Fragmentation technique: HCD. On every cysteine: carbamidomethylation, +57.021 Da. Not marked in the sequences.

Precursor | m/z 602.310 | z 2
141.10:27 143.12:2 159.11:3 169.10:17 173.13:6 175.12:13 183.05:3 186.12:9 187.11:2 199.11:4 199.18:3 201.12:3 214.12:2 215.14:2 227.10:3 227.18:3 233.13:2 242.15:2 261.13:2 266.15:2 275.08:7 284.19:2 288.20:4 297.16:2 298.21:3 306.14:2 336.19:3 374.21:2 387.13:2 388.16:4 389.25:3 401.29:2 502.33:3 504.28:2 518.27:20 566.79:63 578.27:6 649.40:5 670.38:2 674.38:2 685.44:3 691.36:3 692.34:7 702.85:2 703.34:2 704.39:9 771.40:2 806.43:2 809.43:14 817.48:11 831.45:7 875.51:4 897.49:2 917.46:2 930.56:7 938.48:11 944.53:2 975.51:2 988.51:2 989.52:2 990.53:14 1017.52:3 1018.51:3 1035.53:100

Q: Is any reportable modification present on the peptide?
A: Negative.

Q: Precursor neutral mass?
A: 1202.605 Da. Working: subtract the proton mass 1.00728 from the m/z, then multiply by 2.

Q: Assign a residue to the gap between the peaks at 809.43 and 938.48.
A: The difference is 129.05, which corresponds to glutamate (E), residue mass 129.04.

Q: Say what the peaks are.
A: y1 +R at 175.12, y2 +L at 288.20, y3 +T at 389.25, y4 +L at 502.33, y5 +F at 649.40, y6 +C at 809.43, y7 +E at 938.48, y8 +P at 1035.53, y8++ at 518.27, y9++ +P at 566.79, b2 +AP at 169.10, b3 +P at 266.15, y8-H2O at 1017.52, y8-NH3 at 1018.51, a2 at 141.10, internal PE-CO at 199.11, internal LT at 215.14, internal PE at 227.10, internal PEC at 387.13

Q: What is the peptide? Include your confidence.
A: {"APPECFLTLR": "90%"}

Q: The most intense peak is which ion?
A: The signal at m/z 1035.53 is annotated y8: the last 8 residues (PECFLTLR), charge 1+.